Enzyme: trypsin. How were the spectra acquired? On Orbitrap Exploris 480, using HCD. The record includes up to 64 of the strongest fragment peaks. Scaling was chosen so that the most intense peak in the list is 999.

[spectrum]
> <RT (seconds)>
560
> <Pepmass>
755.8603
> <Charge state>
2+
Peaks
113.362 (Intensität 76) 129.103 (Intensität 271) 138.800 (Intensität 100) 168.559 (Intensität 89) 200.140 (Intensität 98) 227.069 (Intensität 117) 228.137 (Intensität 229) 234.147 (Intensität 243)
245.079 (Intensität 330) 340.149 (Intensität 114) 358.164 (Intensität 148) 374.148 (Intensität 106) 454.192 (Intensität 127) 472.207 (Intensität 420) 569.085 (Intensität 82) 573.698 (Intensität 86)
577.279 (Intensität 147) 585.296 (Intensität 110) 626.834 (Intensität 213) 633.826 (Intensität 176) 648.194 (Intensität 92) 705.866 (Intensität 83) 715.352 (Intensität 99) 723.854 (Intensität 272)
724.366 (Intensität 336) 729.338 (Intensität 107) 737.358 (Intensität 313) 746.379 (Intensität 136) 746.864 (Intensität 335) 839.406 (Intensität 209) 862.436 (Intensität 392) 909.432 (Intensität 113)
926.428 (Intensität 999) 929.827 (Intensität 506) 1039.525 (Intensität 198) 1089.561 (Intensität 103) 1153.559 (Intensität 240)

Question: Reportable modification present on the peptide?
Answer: Yes. On the peptide: oxidation on M8.

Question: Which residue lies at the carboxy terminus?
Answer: Lysine, K.

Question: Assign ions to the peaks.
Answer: {"y(1)-H2O": 129.10, "int IN-CO": 200.14, "b(2)-H2O": 227.07, "int IN": 228.14, "y(2)": 234.15, "b(2)": 245.08, "b(3)-H2O": 340.15, "b(3)": 358.16, "b(4)-H2O": 454.19, "b(4)": 472.21, "y(10)++": 577.28, "b(5)": 585.30, "y(11)++": 633.83, "y(6)": 724.37, "prec-H2O++": 746.86, "y(7)": 839.41, "y(8)-CH4SO": 862.44, "y(8)": 926.43, "y(9)": 1039.53, "y(10)-CH4SO": 1089.56, "y(10)": 1153.56}

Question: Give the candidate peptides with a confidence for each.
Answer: EDINISDM(+15.99)TNKSK - 99%

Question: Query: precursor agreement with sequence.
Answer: Theory gives m/z 755.8563; the error is then +5.3 ppm.

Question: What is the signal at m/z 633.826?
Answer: It is y(11)++ at m/z 633.826: the last 11 residues (INISDMTNKSK), charge 2+.